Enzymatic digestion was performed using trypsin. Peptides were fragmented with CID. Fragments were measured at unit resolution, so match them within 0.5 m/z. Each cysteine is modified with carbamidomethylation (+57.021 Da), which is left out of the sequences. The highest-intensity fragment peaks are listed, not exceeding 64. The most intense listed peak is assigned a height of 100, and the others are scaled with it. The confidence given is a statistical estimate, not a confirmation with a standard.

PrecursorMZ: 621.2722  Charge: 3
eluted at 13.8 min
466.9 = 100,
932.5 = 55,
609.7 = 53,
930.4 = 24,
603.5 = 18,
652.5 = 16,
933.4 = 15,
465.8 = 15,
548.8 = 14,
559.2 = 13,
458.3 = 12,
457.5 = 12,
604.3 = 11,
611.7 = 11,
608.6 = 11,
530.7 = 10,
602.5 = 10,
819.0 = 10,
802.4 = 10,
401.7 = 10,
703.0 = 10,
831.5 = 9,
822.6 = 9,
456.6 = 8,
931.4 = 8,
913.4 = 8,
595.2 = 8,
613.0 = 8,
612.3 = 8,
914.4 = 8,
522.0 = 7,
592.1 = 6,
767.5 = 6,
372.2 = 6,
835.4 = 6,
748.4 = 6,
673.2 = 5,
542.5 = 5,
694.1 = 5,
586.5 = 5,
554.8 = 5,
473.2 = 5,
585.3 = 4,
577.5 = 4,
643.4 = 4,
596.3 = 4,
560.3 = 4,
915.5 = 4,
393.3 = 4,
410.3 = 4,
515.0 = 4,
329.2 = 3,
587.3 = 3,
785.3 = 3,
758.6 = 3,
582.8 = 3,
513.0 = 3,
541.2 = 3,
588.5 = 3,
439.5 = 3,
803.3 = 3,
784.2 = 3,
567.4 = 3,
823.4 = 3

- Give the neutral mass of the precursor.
  (m/z − 1.00728) × 3 = 1860.795 Da.

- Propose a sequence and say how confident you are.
  AEQETNEQPSQNETEK
Match confidence: near certain, 99%

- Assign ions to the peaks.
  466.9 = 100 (y8^2),
932.5 = 55 (y8),
609.7 = 53 (?),
930.4 = 24 (b8),
603.5 = 18 (?),
652.5 = 16 (y11^2),
933.4 = 15 (y8 isotope),
465.8 = 15 (b8^2),
548.8 = 14 (b10-H2O^2),
559.2 = 13 (b5),
458.3 = 12 (b4),
457.5 = 12 (?),
604.3 = 11 (?),
611.7 = 11 (?),
608.6 = 11 (?),
530.7 = 10 (y9^2),
602.5 = 10 (?),
819.0 = 10 (?),
802.4 = 10 (b7),
401.7 = 10 (?),
703.0 = 10 (y12^2),
831.5 = 9 (y14^2),
822.6 = 9 (y14-H2O^2),
456.6 = 8 (?),
931.4 = 8 (b8 isotope),
913.4 = 8 (b8-NH3),
595.2 = 8 (y10^2),
613.0 = 8 (b11-H2O^2),
612.3 = 8 (?),
914.4 = 8 (?),
522.0 = 7 (?),
592.1 = 6 (?),
767.5 = 6 (y13^2),
372.2 = 6 (?),
835.4 = 6 (y7),
748.4 = 6 (y6),
673.2 = 5 (b6),
542.5 = 5 (?),
694.1 = 5 (?),
586.5 = 5 (?),
554.8 = 5 (?),
473.2 = 5 (?),
585.3 = 4 (?),
577.5 = 4 (?),
643.4 = 4 (?),
596.3 = 4 (?),
560.3 = 4 (b5 isotope),
915.5 = 4 (?),
393.3 = 4 (?),
410.3 = 4 (?),
515.0 = 4 (?),
329.2 = 3 (b3),
587.3 = 3 (?),
785.3 = 3 (?),
758.6 = 3 (?),
582.8 = 3 (?),
513.0 = 3 (?),
541.2 = 3 (b5-H2O),
588.5 = 3 (?),
439.5 = 3 (?),
803.3 = 3 (b7 isotope),
784.2 = 3 (?),
567.4 = 3 (?),
823.4 = 3 (?)